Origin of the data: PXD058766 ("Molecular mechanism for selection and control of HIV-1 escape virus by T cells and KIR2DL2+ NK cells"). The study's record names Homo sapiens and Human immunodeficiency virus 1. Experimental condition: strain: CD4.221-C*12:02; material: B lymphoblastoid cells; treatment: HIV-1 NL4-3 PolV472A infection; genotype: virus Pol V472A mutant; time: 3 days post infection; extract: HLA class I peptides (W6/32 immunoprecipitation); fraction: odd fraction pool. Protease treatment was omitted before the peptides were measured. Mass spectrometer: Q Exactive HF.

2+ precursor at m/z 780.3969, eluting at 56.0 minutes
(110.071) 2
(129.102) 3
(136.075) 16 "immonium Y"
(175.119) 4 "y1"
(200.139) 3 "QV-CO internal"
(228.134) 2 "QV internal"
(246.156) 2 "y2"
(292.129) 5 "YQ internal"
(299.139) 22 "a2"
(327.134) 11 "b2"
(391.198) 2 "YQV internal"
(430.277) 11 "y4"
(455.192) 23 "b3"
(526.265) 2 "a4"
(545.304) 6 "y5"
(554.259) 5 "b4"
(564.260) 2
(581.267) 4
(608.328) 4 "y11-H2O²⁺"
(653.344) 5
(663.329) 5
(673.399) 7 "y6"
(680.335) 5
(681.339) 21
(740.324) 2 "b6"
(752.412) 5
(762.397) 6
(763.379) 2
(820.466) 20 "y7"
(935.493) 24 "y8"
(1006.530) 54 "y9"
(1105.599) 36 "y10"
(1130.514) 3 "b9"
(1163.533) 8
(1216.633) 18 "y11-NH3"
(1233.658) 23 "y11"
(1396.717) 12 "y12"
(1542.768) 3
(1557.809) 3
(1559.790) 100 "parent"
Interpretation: YYQVADFKDALAR - 99%
Formula: C72H106N18O21
Matched intensity: 85%
Bond coverage: 11 of 12
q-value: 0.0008
Measured neutral mass: 1558.779 Da
Order not shown by the fragments: A10-L11